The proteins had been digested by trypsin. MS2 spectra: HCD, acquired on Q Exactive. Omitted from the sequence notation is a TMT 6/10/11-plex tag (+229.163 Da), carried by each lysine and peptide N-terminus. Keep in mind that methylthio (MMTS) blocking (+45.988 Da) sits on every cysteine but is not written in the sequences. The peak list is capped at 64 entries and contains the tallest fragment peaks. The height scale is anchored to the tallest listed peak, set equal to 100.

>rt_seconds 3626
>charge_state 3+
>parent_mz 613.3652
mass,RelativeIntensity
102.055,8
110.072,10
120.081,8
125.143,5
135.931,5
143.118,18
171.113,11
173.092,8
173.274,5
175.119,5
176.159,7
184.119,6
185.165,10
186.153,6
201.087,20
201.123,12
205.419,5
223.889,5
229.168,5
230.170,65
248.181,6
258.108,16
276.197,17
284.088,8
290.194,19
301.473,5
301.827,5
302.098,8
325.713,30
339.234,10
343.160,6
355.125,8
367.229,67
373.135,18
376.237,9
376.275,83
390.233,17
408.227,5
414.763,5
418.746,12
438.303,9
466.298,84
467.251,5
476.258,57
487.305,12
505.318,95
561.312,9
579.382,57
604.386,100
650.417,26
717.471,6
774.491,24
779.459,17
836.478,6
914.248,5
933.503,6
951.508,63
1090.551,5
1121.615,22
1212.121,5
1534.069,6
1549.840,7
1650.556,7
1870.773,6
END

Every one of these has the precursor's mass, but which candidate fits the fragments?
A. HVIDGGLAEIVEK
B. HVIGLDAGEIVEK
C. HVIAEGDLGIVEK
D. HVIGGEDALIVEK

Answer: C, HVIAEGDLGIVEK. Matching the b and y ions to the spectrum gives 11 for A, 11 for B, 20 for C and 11 for D.

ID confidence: 99%
Fragment annotation: 376.275 -> y1, 505.318 -> y2, 604.386 -> y3, 717.471 -> y4, 774.491 -> y5, 367.229 -> b1, 184.119 -> b1++, 466.298 -> b2, 579.382 -> b3, 290.194 -> b3++, 650.417 -> b4, 325.713 -> b4++, 779.459 -> b5, 390.233 -> b5++, 836.478 -> b6, 418.746 -> b6++, 951.508 -> b7, 476.258 -> b7++, 1121.615 -> b9, 561.312 -> b9++, 487.305 -> y2-H2O, 933.503 -> b7-H2O, 467.251 -> b7-H2O++, 339.234 -> a1, 438.303 -> a2, 143.118 -> int(LG-CO), 171.113 -> int(LG), 173.092 -> int(AE-CO), 201.087 -> int(AE), 258.108 -> int(AEG), 284.088 -> int(EGD-H2O), 302.098 -> int(EGD), 343.160 -> int(GDLG), 373.135 -> int(AEGD), 102.055 -> imm(E), 110.072 -> imm(H), 230.170 -> cleaved tag